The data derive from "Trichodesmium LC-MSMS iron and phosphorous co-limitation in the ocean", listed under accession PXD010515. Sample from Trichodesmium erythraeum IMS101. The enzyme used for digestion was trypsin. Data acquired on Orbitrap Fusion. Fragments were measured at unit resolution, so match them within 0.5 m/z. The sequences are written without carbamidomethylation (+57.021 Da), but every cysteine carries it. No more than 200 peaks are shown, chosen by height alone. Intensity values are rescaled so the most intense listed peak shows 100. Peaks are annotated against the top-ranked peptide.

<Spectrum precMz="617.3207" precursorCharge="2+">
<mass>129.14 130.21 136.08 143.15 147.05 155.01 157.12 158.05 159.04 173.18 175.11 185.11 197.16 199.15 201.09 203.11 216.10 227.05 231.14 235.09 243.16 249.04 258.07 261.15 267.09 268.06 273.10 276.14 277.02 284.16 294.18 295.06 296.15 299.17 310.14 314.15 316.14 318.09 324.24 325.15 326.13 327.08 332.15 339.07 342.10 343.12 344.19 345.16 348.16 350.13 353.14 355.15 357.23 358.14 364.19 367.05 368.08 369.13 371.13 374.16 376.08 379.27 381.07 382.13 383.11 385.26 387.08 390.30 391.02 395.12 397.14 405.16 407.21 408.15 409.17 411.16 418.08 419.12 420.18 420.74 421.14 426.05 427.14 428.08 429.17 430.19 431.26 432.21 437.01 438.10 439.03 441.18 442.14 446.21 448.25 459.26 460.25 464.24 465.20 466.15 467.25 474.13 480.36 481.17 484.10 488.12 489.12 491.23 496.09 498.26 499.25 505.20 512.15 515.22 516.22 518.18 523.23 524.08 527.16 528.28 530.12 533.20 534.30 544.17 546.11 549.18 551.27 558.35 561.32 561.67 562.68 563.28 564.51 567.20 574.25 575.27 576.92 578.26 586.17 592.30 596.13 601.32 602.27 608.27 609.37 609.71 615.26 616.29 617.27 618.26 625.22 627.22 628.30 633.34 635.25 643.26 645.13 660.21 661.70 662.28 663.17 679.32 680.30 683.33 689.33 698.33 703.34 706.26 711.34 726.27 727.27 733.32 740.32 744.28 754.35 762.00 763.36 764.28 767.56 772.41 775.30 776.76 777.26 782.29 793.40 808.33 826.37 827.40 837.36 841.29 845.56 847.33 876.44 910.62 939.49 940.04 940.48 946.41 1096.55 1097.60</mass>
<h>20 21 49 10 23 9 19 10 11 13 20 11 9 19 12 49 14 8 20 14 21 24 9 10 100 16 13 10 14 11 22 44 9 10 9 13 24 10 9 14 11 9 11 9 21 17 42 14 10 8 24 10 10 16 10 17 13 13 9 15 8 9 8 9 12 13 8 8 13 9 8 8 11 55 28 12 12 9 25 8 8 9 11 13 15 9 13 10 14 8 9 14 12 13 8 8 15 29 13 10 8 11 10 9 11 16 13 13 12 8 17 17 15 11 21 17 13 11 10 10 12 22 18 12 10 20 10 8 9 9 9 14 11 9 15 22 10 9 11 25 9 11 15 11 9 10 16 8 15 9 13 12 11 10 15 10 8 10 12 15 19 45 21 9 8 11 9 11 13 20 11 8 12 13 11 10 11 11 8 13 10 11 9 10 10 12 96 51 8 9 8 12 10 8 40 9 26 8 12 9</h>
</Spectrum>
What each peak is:
a2 267.09
y7 826.37
b3 408.15
y6 679.32
b2 295.06
y8 939.49
y4 464.24
y5 592.30
y1 147.05
y2 294.18
y6 13C 680.30
b2-H2O 277.02
y4-H2O 446.21
y3 407.21
p-H2O++ 608.27
y2-H2O 276.14
Leading candidate: M(+15.99)FIFSQGLFK [0.99]
Molecular formula: C60H88N12O14S
Mass error: +0.4 ppm
Protein's organism: Trichodesmium erythraeum
Order taken from the database: M1-F2